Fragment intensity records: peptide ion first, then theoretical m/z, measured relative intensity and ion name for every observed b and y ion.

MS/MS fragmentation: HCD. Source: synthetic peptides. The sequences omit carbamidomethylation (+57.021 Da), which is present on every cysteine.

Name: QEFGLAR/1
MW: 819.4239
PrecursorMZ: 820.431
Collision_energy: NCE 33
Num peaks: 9
175.119 76 y1
246.156 10 y2
258.108 29 b2
405.177 17 b3
416.262 10 y4
462.198 17 b4
563.330 100 y5
575.282 14 b5
646.320 7 b6

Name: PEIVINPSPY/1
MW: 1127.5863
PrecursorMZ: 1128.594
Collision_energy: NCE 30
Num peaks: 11
227.103 55 b2
279.134 64 y2
340.187 93 b3
366.166 8 y3
439.255 100 b4
463.219 33 y4
552.339 37 b5
577.262 20 y5
666.382 27 b6
690.346 7 y6
850.467 15 b8

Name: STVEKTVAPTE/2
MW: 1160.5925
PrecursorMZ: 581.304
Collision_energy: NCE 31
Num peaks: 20
148.060 26 y1
189.087 26 b2
249.108 23 y2
288.155 3 b3
346.161 100 y3
408.727 2 b8^2
417.198 30 y4
457.253 4 b9^2
487.264 2 y9^2
507.777 2 b10^2
537.787 1 y10^2
545.293 5 b5
617.314 2 y6
646.341 8 b6
745.409 22 y7
816.446 54 b8
874.452 17 y8
913.499 1 b9
973.520 18 y9
1014.547 4 b10

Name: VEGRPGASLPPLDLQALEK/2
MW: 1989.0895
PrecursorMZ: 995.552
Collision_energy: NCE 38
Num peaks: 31
147.113 21 y1
229.118 10 b2
276.155 22 y2
389.239 21 y3
434.238 5 b9^2
442.241 25 b4
460.277 23 y4
482.764 16 b10^2
531.291 10 b11^2
587.833 5 b12^2
588.335 8 y5
596.315 2 b6
645.346 18 b13^2
667.352 4 b7
701.419 10 y6
701.888 11 b14^2
754.384 16 b8
765.917 6 b15^2
801.436 8 b16^2
816.446 3 y7
867.468 100 b9
881.497 3 y17^2
964.521 7 b10
1026.583 4 y9
1061.574 10 b11
1123.636 15 y10
1174.658 11 b12
1289.685 68 b13
1402.769 10 b14
1530.828 4 b15
1601.865 3 b16

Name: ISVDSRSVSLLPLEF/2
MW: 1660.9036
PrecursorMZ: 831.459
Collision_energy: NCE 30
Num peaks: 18
166.086 4 y1
201.123 2 b2
295.129 11 y2
408.213 3 y3
466.246 2 b9^2
505.266 59 y4
522.788 4 b10^2
579.330 2 b11^2
618.350 9 y5
627.856 5 b12^2
658.352 2 b6
745.384 1 b7
844.452 6 b8
931.484 7 b9
1044.568 27 b10
1157.652 100 b11
1362.726 1 y12
1367.789 9 b13

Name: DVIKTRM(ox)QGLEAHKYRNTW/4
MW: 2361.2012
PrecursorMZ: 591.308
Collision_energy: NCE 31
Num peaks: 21
205.097 11 y1
215.103 36 b2
328.187 4 b3
357.219 4 b6^2
434.227 20 y6^2
502.757 11 y7^2
538.275 33 y8^2
541.959 18 b14^3
576.289 7 y4
579.819 7 b10^2
596.314 4 b15^3
636.316 38 y15^3
644.340 13 b11^2
648.348 4 b16^3
679.015 87 y16^3
679.858 7 b12^2
716.709 100 y17^3
720.044 7 b18^3
739.352 51 y5
748.388 4 b13^2
867.447 27 y6

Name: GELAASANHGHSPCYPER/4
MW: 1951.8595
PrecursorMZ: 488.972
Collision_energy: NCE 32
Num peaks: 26
175.119 23 y1
187.071 90 b2
300.155 18 b3
304.162 2 y2
401.214 49 y3
411.184 62 y6^2
451.863 2 y11^3
454.700 13 y7^2
504.553 36 y13^3
523.230 8 y8^2
528.232 39 y14^3
551.740 9 y9^2
551.911 32 y15^3
564.278 36 y4
589.606 6 y16^3
620.270 32 y10^2
677.291 21 y11^2
712.810 33 y12^2
724.308 27 y5
756.326 100 y13^2
791.844 93 y14^2
821.361 80 y6
827.363 61 y15^2
908.393 34 y7
1045.452 16 y8
1102.474 29 y9

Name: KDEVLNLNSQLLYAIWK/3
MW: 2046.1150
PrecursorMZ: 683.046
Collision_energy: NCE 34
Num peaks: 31
147.113 19 y1
187.090 2 b3^2
244.129 15 b2
293.166 3 b5^2
333.192 100 y2
350.187 4 b6^2
373.172 8 b3
397.234 2 y6^2
406.729 3 b7^2
446.276 26 y3
463.751 2 b8^2
472.240 35 b4
507.267 24 b9^2
517.313 42 y4
571.296 4 b10^2
585.324 44 b5
627.838 7 b11^2
674.885 1 y11^2
680.377 75 y5
699.367 52 b6
793.461 80 y6
812.451 38 b7
906.545 52 y7
926.494 16 b8
1013.526 8 b9
1034.603 10 y8
1121.635 14 y9
1141.585 17 b10
1235.678 6 y10
1254.669 6 b11
1367.753 2 b12

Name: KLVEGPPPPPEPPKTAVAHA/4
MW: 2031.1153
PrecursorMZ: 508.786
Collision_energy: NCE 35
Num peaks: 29
227.114 22 y2
242.186 1 b2
264.163 2 b5^2
298.151 9 y3
312.689 23 b6^2
341.255 3 b3
361.216 10 b7^2
397.219 2 y4
397.730 3 y8^2
405.556 2 y12^3
409.742 1 b8^2
437.907 4 y13^3
446.256 43 y9^2
468.257 2 y5
470.258 3 y14^3
510.777 1 y10^2
527.319 100 b5
559.304 15 y11^2
569.304 3 y6
607.830 77 y12^2
624.372 31 b6
656.356 26 y13^2
704.883 9 y14^2
721.424 2 b7
794.452 3 y8
818.459 1 b16^2
891.505 12 y9
1117.600 5 y11
1214.653 2 y12

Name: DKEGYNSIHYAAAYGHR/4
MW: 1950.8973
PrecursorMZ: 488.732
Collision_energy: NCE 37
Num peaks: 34
156.593 11 y2^2
175.119 42 y1
185.103 8 y3^2
244.129 11 b2
266.635 15 y4^2
312.178 18 y2
337.672 2 y6^2
349.170 2 y9^3
354.153 7 b6^2
369.199 100 y3
373.172 11 b3
397.669 1 b7^2
430.193 3 b4
454.722 1 y8^2
522.741 26 b9^2
523.252 31 y9^2
532.263 51 y4
570.266 1 y15^3
579.794 1 y10^2
593.257 4 b5
603.300 23 y5
623.310 3 y11^2
639.791 11 b11^2
674.337 21 y6
680.331 5 y12^2
707.299 2 b6
745.374 31 y7
790.374 1 y14^2
794.332 3 b7
889.400 3 b16^2
907.416 6 b8
908.437 29 y8
1044.474 4 b9
1045.496 9 y9

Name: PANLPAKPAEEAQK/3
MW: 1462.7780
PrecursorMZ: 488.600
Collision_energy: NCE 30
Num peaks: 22
147.113 26 y1
169.097 32 b2
275.171 3 y2
283.140 56 b3
346.208 6 y3
386.695 70 y7^2
396.224 35 b4
450.743 9 y8^2
475.251 7 y4
493.277 4 b5
534.788 55 y10^2
564.314 15 b6
591.330 8 y11^2
595.314 2 b12^2
604.294 17 y5
648.351 23 y12^2
675.331 21 y6
683.870 35 y13^2
692.409 3 b7
772.384 100 y7
900.479 6 y8
1068.568 21 y10

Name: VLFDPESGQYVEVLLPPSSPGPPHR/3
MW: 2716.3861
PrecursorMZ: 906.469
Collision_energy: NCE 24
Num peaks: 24
213.160 18 b2
360.228 3 b3
466.241 2 y9^2
475.255 11 b4
514.767 83 y10^2
571.309 4 y11^2
572.308 1 b5
660.358 3 y6
701.350 1 b6
788.383 2 b7
931.474 8 y9
973.463 2 b9
1028.527 100 y10
1122.076 17 y21^2
1136.526 4 b10
1141.611 7 y11
1179.590 5 y22^2
1235.594 3 b11
1253.124 8 y23^2
1254.695 2 y12
1364.637 15 b12
1463.705 9 b13
1576.789 5 b14
1689.873 3 b15